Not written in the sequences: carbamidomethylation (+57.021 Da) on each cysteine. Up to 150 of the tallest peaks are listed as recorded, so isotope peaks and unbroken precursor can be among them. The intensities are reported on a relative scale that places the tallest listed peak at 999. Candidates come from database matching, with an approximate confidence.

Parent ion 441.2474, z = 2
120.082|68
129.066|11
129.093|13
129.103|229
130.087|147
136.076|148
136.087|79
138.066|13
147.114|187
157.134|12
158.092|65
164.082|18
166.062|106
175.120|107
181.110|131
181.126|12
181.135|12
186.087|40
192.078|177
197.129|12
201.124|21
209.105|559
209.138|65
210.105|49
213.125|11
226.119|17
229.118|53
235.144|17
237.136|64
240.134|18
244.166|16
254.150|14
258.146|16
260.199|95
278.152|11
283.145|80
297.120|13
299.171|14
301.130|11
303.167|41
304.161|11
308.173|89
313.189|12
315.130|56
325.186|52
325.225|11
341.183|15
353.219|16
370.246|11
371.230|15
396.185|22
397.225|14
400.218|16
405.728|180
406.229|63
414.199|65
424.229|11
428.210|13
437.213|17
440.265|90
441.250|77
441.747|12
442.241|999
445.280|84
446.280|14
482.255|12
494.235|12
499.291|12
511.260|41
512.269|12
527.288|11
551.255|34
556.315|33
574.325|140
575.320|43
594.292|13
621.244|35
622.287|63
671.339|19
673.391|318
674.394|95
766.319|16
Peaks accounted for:
- 147.114: y1
- 260.199: y2
- 445.280: y4
- 574.325: y5
- 673.391: y6
- 405.728: y7++
- 209.105: b2
- 308.173: b3
- 437.213: b4
- 494.235: b5
- 622.287: b6
- 129.103: y1-H2O
- 130.087: y1-NH3
- 370.246: y3-H2O
- 371.230: y3-NH3
- 556.315: y5-H2O
- 210.105: b4-H2O++
- 181.110: a2
- 441.250: parent++
- 158.092: internal GQ-CO
- 186.087: internal GQ
- 201.124: internal VE-CO
- 229.118: internal VE
- 237.136: internal HV
- 297.120: internal EGQ-H2O
- 299.171: internal GQL
- 315.130: internal EGQ
- 414.199: internal VEGQ
- 406.229: y7++ M+1
- 446.280: y4 M+1
- 674.394: y6 M+1
Peptide call: AHVEGQLK - 0.99
Mods: none
Chemical formula: C38H64N12O12
Error: +4.1 ppm
Intensity explained: 53%
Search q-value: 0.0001
Observed mass: 880.480 Da
Order not shown by the fragments: none

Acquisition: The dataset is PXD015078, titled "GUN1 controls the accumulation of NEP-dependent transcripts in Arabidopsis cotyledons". The sample was sourced from Arabidopsis thaliana. The sample: strain: Col-0; genotype: wild type; material: seedlings (cotyledons); treatment: none (no lincomycin); time: 6 days after sowing; extract: soluble protein fraction. The proteins underwent trypsin digestion. The instrument used was Q Exactive.